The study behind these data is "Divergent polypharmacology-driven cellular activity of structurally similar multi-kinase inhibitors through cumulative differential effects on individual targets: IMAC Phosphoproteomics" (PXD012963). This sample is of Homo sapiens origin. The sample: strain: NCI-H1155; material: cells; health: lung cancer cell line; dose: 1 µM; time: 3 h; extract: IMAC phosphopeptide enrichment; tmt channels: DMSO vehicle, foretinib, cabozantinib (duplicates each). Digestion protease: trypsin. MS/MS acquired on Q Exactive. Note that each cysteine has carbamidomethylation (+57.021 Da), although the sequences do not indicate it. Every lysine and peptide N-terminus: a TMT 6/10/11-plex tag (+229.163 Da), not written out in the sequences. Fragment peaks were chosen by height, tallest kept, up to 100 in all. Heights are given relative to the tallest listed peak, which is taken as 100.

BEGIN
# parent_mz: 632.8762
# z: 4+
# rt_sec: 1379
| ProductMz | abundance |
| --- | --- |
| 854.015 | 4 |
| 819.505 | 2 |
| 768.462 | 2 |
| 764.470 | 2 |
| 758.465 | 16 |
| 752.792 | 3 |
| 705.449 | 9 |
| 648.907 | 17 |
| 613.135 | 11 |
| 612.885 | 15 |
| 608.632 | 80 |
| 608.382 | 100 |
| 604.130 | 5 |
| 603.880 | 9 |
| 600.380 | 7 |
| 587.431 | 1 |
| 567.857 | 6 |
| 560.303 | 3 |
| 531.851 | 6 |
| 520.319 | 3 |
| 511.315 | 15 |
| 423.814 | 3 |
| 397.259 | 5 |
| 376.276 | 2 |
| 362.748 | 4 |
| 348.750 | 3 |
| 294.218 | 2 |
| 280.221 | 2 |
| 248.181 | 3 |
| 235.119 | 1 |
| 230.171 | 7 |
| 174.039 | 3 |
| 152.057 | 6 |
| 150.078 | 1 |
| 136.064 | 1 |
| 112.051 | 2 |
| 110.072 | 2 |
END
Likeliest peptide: KHS[+79.9663]LDLPHSELKK [99%]
Chemical formula: C100[13C]16H195N24[15N]4O31P | Monoisotopic mass: 2527.4699 Da | Share of listed intensity explained: 76% | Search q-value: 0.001 | Protein: Microtubule-associated serine/threonine-protein kinase 2 (MAST2, Q6P0Q8) | Order taken from the database: L4-D5, S9-E10, L11-K12
Assigned peaks: 376.276 y1; 423.814 y3++; 531.851 y5++; 600.380 y6++; 648.907 y7++; 705.449 y8++; 819.505 y10++; 587.431 b1; 294.218 b1++; 362.748 b2++; 560.303 b5++; 854.015 y11-H3PO4++; 397.259 b3-H3PO4++; 511.315 b5-H3PO4++; 567.857 b6-H3PO4++; 608.382 p-H3PO4++++; 235.119 internal PH; 110.072 immonium H; 230.171 cleaved tag; 608.632 p-H3PO4++++ iso1